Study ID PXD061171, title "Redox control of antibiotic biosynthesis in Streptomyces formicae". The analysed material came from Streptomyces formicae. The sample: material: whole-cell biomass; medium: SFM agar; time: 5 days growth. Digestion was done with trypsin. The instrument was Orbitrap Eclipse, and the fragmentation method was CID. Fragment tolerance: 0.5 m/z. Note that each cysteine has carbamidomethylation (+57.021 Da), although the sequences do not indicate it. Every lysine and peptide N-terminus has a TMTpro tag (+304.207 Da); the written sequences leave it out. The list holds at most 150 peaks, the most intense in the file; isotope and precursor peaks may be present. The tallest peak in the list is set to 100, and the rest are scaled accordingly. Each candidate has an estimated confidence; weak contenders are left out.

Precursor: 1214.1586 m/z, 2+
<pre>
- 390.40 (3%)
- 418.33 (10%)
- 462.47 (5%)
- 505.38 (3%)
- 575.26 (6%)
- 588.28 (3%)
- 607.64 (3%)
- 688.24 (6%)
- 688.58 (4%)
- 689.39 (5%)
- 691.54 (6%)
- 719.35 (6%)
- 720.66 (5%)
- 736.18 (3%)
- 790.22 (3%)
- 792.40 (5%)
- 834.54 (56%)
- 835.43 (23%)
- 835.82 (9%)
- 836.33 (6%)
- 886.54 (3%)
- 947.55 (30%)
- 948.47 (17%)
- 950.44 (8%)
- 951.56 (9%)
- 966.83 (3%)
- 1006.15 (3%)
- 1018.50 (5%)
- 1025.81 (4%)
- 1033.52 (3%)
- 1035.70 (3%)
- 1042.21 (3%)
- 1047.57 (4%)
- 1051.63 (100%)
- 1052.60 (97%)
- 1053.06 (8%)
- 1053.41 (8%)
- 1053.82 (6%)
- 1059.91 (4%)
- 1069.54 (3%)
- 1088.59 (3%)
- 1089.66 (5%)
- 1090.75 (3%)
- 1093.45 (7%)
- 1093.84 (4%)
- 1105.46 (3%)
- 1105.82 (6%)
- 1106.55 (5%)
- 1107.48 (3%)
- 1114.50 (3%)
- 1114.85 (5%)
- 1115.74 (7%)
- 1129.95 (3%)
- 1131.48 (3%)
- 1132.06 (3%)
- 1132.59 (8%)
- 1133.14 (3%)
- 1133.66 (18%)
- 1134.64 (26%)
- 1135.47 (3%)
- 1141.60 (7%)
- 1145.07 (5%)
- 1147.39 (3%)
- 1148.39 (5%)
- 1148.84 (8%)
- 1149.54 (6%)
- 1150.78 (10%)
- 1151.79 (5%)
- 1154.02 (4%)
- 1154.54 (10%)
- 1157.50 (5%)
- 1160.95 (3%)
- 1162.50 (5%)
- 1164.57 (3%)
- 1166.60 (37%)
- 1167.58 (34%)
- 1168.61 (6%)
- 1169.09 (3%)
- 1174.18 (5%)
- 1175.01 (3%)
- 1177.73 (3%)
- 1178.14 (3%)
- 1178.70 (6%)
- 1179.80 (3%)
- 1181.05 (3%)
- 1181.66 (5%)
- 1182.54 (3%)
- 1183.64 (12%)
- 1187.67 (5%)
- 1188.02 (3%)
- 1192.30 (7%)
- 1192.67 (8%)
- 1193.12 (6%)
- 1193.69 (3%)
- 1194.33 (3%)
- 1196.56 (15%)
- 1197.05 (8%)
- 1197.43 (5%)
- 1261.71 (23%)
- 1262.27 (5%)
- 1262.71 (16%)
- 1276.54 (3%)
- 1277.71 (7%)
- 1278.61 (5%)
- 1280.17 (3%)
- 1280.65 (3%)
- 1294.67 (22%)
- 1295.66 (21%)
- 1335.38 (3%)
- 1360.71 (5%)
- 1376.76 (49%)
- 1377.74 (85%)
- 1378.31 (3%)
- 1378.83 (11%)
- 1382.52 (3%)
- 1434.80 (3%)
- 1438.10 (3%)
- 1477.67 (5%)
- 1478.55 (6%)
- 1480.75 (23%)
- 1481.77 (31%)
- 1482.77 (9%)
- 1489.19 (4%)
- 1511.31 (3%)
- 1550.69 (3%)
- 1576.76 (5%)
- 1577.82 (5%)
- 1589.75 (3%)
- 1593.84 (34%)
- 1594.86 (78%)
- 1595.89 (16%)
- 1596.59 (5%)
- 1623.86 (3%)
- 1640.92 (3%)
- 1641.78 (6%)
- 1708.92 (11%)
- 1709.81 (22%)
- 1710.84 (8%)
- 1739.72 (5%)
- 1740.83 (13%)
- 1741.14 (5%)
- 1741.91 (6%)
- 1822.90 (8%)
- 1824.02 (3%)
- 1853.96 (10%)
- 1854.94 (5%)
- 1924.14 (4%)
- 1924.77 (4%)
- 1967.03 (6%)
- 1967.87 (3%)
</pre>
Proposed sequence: LSTLDLWQDTYVLLTGER
Confidence: 99%
PTMs: only the fixed ones; Precursor mass error: +0.4 ppm; Explained intensity: 37%; Cleavages seen: 11 of 17; From protein: Monooxygenase (KY5_6676, A0A291QJQ1); Residues: 445-462; Precursor neutral mass: 2426.303 Da; Residues the ladder does not order: T3-L4, V12-L13, L14-R18
Ion assignments:
m/z 575.26: y5
m/z 950.44: y8
m/z 1051.63: y9
m/z 1166.60: y10
m/z 1294.67: y11
m/z 1480.75: y12
m/z 1593.84: y13
m/z 1708.92: y14
m/z 418.33: b1
m/z 505.38: b2
m/z 834.54: b5
m/z 947.55: b6
m/z 1133.66: b7
m/z 1261.71: b8
m/z 1376.76: b9
m/z 1640.92: b11
m/z 1576.76: y13-NH3
m/z 588.28: b3-H2O
m/z 1115.74: b7-H2O
m/z 1623.86: b11-NH3
m/z 390.40: a1
m/z 691.54: a4
m/z 835.43: b5+i
m/z 948.47: b6+i
m/z 1167.58: y10+i
m/z 1295.66: y11+i
m/z 1577.82: y13-NH3+i